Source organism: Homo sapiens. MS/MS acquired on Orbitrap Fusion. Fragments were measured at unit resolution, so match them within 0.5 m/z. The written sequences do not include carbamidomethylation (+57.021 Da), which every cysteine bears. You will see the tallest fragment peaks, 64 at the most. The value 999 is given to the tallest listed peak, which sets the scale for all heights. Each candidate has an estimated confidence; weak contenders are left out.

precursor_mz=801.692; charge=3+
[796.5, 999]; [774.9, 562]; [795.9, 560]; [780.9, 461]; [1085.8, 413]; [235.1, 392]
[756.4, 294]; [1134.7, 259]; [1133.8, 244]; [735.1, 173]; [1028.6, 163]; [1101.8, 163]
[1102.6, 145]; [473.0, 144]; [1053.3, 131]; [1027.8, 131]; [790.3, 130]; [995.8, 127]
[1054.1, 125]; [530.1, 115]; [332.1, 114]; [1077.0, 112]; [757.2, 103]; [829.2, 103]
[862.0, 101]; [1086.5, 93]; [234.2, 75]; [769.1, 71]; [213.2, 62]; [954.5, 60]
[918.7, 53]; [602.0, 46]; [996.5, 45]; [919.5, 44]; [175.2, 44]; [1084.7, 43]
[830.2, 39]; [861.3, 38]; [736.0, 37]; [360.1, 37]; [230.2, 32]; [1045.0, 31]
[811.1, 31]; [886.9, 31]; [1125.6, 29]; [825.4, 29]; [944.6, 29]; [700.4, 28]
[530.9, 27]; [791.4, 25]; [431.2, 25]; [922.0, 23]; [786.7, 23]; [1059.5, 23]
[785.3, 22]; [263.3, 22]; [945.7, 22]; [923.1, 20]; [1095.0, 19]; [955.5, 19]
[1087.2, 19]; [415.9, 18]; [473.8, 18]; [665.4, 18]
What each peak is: 795.9 is precursor-H2O+++ | 235.1 is b2 | 756.4 is y19+++ | 1133.8 is y19++ | 473.0 is y7++ | 1027.8 is y17++ or b18-H2O++ | 530.1 is y8++ | 332.1 is b3-H2O | 918.7 is y15++ | 175.2 is y1 | 230.2 is y3++ | 825.4 is y13++ | 944.6 is y7 | 700.4 is y5-NH3 | 945.7 is y7 isotope
Leading candidate: HPDFADACGLM(ox)NNNIEEQRR
Estimated confidence: 0.99
Close rivals: none
PTMs: oxidation on M11
Molecular formula: C97H151N33O35S2
Theoretical neutral mass: 2402.0492 Da
Intensity explained: 29%
Bond coverage: 8 of 19
Protein: Dynamin-1-like protein (DNM1L, O00429)
Protein's organism: Homo sapiens
Measured neutral mass: 2402.054 Da
Residues the ladder does not order: D3-A5, D6-A7, C8-N12, N14-E17, Q18-R19